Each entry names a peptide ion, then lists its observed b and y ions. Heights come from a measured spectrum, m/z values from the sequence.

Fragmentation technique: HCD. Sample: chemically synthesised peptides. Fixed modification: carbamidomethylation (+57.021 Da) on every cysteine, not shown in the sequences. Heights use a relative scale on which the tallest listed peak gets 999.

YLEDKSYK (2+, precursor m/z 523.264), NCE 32
147.113 90 y1
277.155 190 b2
310.176 60 y2
397.208 140 y3
406.197 10 b3
441.732 160 y7^2
521.224 20 b4
525.303 170 y4
640.330 200 y5
649.319 10 b5
736.351 50 b6
769.373 999 y6
882.457 400 y7
899.415 20 b7

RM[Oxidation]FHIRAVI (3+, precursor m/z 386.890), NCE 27
132.102 539 y1
231.170 40 y2
294.639 150 b4^2
304.144 80 b2
354.729 150 y6^2
428.264 20 y7^2
429.232 230 b6^2
451.212 100 b3
458.309 539 y4
464.750 390 b7^2
514.285 619 b8^2
571.393 999 y5
588.271 150 b4
701.355 10 b5
708.452 130 y6
855.520 10 y7

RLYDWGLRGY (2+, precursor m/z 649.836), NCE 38
182.081 120 y1
239.103 110 y2
270.192 30 b2
395.204 40 y3
433.256 70 b3
508.288 40 y4
530.788 120 b8^2
548.283 999 b4
559.299 40 b9^2
565.309 80 y5
734.362 120 b5
751.389 919 y6
791.383 290 b6
866.416 140 y7
904.468 160 b7
1029.479 170 y8
1142.563 130 y9

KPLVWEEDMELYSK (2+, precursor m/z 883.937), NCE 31
147.113 280 y1
226.155 370 b2
234.145 999 y2
339.239 370 b3
397.208 639 y3
438.307 829 b4
499.253 20 b8^2
510.292 430 y4
564.773 50 b9^2
624.387 240 b5
629.295 120 b10^2
639.335 150 y5
665.287 20 y10^2
685.837 40 b11^2
714.821 20 y11^2
753.429 140 b6
770.375 300 y6
771.363 80 y12^2
810.884 60 b13^2
819.890 350 y13^2
882.472 70 b7
885.402 140 y7
997.499 210 b8
1014.445 240 y8
1128.539 150 b9
1143.487 420 y9
1257.582 569 b10
1329.567 969 y10
1370.666 490 b11
1428.635 420 y11
1533.729 190 b12
1541.719 250 y12
1620.761 60 b13
1638.772 300 y13

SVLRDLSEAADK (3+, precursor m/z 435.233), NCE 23
147.113 20 y1
187.108 120 b2
262.140 20 y2
310.648 20 y6^2
333.177 30 y3
342.706 10 b6^2
386.222 10 b7^2
404.214 80 y4
502.754 50 y9^2
533.257 60 y5
559.296 999 y10^2
571.320 20 b5
608.830 30 y11^2
620.289 60 y6
684.404 30 b6
771.436 10 b7

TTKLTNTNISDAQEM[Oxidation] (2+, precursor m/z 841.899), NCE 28
166.053 999 y1
203.103 90 b2
295.096 763 y2
331.198 135 b3
423.154 314 y3
444.282 202 b4
494.192 180 y4
545.329 168 b5
595.307 90 b11^2
609.218 67 y5
659.372 180 b6
696.250 438 y6
759.376 90 b14^2
760.420 101 b7
874.463 225 b8
923.378 79 y8
987.547 550 b9
1074.579 101 b10
1189.606 359 b11
1239.516 112 y11
1260.643 281 b12
1388.702 393 b13
1517.744 168 b14

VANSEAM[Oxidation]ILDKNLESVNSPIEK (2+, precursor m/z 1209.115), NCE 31
147.113 80 y1
171.113 70 b2
276.155 270 y2
285.156 80 b3
372.188 50 b4
389.239 60 y3
486.292 999 y4
501.230 130 b5
572.267 110 b6
573.324 380 y5
687.367 450 y6
719.303 130 b7
786.436 170 y7
793.425 40 y14^2
832.387 170 b8
873.468 370 y8
923.485 50 y16^2
945.471 80 b9
959.004 110 y17^2
966.473 40 b18^2
1002.510 210 y9
1060.498 80 b10
1115.594 150 y10
1124.062 80 y20^2
1159.581 50 y21^2
1229.637 260 y11
1302.636 50 b12
1357.732 300 y12
1415.720 40 b13
1472.759 260 y13
1544.762 80 b14
1585.843 260 y14
1698.927 110 y15
1730.863 60 b16
1844.906 60 b17